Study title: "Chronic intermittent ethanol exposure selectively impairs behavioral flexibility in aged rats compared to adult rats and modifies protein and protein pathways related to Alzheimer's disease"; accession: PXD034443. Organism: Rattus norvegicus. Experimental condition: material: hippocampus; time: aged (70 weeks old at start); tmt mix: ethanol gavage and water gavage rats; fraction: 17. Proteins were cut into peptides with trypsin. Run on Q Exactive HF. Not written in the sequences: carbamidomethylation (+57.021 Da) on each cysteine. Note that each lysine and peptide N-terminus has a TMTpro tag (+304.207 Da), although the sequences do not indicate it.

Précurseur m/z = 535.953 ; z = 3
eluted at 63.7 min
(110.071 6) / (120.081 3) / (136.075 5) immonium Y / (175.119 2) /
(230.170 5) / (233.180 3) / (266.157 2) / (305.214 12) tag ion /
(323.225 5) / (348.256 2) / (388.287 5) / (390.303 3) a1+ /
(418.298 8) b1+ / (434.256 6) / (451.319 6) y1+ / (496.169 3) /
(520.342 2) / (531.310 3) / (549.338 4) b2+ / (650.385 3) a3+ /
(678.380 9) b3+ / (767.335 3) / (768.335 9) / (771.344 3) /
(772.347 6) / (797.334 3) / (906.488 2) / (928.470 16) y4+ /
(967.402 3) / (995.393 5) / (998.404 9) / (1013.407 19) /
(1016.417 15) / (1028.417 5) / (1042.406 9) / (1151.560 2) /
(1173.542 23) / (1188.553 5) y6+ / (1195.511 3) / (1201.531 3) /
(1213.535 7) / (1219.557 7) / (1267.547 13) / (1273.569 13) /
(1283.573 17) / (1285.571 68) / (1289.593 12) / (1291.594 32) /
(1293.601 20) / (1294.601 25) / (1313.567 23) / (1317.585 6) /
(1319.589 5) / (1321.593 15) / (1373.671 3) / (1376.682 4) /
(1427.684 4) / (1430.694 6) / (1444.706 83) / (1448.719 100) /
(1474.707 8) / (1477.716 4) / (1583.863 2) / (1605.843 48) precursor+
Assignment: IMEYYEK + a sodium ion in place of a proton (+21.982 Da) (site open), probability 25%
Precursor neutral mass: 1604.837 Da